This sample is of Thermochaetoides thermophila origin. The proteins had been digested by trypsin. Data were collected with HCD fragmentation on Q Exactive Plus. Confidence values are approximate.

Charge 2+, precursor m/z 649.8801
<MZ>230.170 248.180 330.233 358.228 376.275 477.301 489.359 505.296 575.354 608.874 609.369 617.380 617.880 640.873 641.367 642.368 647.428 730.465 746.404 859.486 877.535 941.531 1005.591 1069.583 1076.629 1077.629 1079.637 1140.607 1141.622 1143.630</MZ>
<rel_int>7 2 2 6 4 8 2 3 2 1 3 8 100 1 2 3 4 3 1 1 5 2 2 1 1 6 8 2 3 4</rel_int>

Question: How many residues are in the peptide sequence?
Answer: Its length is 7 residues.

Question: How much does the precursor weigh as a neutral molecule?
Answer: Using (m/z − 1.00728) × 2, the mass is 1297.746 Da.

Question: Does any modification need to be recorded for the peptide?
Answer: Yes, the peptide carries a TMT 6/10/11-plex tag on the N-terminus, oxidation on M3 and a TMT 6/10/11-plex tag on K7.

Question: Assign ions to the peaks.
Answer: cleaved tag (230.170); a1 (330.233); b1 (358.228); y1 (376.275); a2 (477.301); y2 (489.359); b2 (505.296); precursor-CH4SO²⁺ (617.880); precursor-H2O²⁺ (640.873); precursor-NH3²⁺ (641.367); y4 (647.428); y5-CH4SO (730.465); b5-CH4SO (746.404); b6-CH4SO (859.486); y6-CH4SO (877.535); y6 (941.531)

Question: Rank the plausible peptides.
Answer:
#1 [+229.1629]-QFM[+15.9949]GTLK[+229.1629]	near certain, 99%

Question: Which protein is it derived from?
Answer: Large ribosomal subunit protein uL3 (CTHT_0004490, G0RXW1, Chaetomium thermophilum), residues 379 to 385.

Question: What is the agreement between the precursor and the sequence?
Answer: Referenced to the computed m/z of 649.8808, the error is -1.0 ppm.